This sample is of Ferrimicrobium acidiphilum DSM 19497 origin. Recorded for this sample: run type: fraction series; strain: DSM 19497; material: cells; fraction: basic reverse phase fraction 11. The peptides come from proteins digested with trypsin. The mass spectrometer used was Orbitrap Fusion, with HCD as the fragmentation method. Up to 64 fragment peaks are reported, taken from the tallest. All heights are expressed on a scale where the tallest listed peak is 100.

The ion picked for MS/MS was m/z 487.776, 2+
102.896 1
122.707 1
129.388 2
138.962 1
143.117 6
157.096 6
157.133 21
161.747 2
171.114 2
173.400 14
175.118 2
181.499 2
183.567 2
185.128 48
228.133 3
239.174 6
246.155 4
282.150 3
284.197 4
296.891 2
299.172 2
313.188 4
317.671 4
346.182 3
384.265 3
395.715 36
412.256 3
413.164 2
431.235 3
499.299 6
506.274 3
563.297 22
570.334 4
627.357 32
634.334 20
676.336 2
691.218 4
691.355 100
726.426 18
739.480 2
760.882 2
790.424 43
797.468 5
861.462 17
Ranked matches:
1. LAVGAGM(+15.99)LAR (very strong, 99%)
Modifications: oxidation on M7
Theoretical neutral mass: 973.5379 Da
Intensity explained: 89%
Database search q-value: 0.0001
Protein's organism: Ferrimicrobium acidiphilum
Precursor neutral mass: 973.537 Da
Order not fixed by the main ion series: M7-L8
Peaks accounted for: 175.118 -> y1 | 246.155 -> y2 | 506.274 -> y4 | 563.297 -> y5 | 282.150 -> y5(2+) | 634.334 -> y6 | 317.671 -> y6(2+) | 691.355 -> y7 | 346.182 -> y7(2+) | 790.424 -> y8 | 395.715 -> y8(2+) | 861.462 -> y9 | 431.235 -> y9(2+) | 185.128 -> b2 | 284.197 -> b3 | 412.256 -> b5 | 499.299 -> y5-CH4SO | 570.334 -> y6-CH4SO | 627.357 -> y7-CH4SO | 726.426 -> y8-CH4SO | 797.468 -> y9-CH4SO | 157.133 -> a2 | 143.117 -> int AV-CO | 157.096 -> int VG | 171.114 -> int AV | 228.133 -> int AVG | 299.172 -> int AVGA